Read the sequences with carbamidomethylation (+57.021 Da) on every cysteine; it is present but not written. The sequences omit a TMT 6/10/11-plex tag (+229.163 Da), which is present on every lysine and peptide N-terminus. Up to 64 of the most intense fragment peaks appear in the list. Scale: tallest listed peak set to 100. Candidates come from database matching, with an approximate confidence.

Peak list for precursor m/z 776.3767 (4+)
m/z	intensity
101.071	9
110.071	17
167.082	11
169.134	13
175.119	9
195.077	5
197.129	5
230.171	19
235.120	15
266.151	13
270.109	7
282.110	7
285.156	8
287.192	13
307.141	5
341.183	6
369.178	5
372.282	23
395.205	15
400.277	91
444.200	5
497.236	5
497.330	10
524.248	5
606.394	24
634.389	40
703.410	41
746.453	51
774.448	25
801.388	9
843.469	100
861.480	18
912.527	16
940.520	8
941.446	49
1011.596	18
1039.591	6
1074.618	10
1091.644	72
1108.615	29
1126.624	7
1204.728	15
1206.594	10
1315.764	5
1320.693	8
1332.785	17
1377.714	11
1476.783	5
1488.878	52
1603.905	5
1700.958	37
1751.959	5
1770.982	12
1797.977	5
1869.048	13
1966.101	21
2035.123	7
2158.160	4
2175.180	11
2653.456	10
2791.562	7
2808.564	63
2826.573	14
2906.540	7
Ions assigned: [(175.119, "y1"), (395.205, "y3"), (524.248, "y4"), (1091.644, "y7"), (1204.728, "y8"), (1332.785, "y9"), (1488.878, "y11"), (1603.905, "y12"), (1700.958, "y13"), (287.192, "b1"), (400.277, "b2"), (497.330, "b3"), (634.389, "b4"), (801.388, "b5"), (1074.618, "y7-NH3"), (1315.764, "y9-NH3"), (1869.048, "y15-H3PO4"), (1966.101, "y16-H3PO4"), (703.410, "b5-H3PO4"), (774.448, "b6-H3PO4"), (941.446, "b7-H3PO4"), (372.282, "a2"), (606.394, "a4"), (169.134, "internal-PV-CO"), (197.129, "internal-PV"), (235.120, "internal-PH"), (270.109, "internal-PDG"), (285.156, "internal-GVQ"), (369.178, "internal-PDGV"), (497.236, "internal-PDGVQ"), (101.071, "imm Q"), (110.071, "imm H"), (230.171, "cleaved tag")]
Peptide matches:
1) GIPHS[Phospho]AS[Phospho]PVS[Phospho]PDGVQIPLKEYGR (prob. 0.99)
Molecular formula: C123[13C]8H213N32[15N]2O46P3
Theoretical neutral mass: 3101.4795 Da
Matched intensity: 59%
Backbone bonds with an ion: 14 of 22
Taxon: Homo sapiens

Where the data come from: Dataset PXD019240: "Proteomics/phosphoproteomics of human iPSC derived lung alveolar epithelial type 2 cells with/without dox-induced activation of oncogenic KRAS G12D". The sample under study is from Homo sapiens. Sample conditions: strain: iPSC line with NKX2-1 GFP and SFTPC tdTomato reporters; material: iPSC-derived alveolar epithelial type 2 cells; genotype: doxycycline-inducible KRAS G12D in AAVS1; extract: phosphopeptide enrichment; tmt mix: doxycycline vs vehicle. Proteolytic enzyme: trypsin. The instrument was Q Exactive HF-X. Where isotope peaks gave a fragment's charge, it was converted to its singly charged m/z.